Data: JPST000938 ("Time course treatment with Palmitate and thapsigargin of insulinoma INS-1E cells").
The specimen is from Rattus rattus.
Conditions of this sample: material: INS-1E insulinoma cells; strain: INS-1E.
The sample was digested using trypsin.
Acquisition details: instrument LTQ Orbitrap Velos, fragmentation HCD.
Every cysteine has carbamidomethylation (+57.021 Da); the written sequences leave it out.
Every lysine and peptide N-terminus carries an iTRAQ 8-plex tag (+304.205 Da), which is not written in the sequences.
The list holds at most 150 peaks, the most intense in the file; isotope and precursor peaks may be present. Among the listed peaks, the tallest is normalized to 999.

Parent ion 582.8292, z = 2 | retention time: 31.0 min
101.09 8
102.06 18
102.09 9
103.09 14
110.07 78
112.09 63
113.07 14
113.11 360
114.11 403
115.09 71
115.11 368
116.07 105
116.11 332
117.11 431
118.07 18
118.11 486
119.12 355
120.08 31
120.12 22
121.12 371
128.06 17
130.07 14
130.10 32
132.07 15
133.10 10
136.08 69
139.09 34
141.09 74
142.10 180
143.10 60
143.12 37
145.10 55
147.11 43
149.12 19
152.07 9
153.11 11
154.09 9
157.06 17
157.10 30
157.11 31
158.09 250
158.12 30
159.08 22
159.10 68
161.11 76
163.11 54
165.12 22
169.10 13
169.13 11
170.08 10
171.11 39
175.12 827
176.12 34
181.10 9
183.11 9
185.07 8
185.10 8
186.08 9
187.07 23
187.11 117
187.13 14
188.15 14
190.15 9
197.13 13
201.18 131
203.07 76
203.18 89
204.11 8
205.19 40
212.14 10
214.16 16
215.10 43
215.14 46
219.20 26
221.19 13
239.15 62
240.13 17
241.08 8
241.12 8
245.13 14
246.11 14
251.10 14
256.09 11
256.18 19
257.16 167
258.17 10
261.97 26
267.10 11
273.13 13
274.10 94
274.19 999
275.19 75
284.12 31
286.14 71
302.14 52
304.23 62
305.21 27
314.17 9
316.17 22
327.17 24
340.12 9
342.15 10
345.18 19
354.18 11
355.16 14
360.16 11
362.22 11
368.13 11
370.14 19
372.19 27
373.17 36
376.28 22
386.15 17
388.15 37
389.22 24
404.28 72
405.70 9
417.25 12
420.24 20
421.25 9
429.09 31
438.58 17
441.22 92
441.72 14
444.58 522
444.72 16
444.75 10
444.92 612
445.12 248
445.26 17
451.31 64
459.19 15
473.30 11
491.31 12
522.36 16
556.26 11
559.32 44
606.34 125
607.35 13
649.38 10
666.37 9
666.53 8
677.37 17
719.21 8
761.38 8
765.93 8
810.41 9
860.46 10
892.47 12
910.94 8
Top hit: VSDAVDVR
Certainty: almost certain
Close rivals: none found
Chemical formula: C42[13C]7H85N14[15N]O17 | Error: -1.3 ppm | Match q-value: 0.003 | Protein: DNA topoisomerase (Top3a, D4A6J4) | Observed mass: 1163.644 Da | Stretches of unproven order: none
Annotated peaks: 274.19 y2, 175.12 y1, 118.11 reporter, 117.11 reporter, 114.11 reporter, 121.12 reporter, 115.11 reporter, 113.11 reporter, 119.12 reporter, 116.11 reporter, 158.09 y1-NH3, 257.16 y2-NH3, 606.34 b3, 274.10 internal-SDA, 275.19 y2 13C, 404.28 b1, 286.14 internal-DAV, 112.09 immonium R-NH3, 559.32 y5, 373.17 internal-SDAV, 176.12 y1 13C, 157.11 y1-H2O, 305.21 whole tag, 372.19 y3-NH3, 389.22 y3, 120.12 reporter, 376.28 a1, 256.18 y2-H2O, 677.37 b4, 607.35 b3 13C, 491.31 b2, 256.09 internal-SDA-H2O, 473.30 b2-H2O, 649.38 a4, 258.17 y2-NH3 13C, 314.17 internal-VDV, 761.38 y7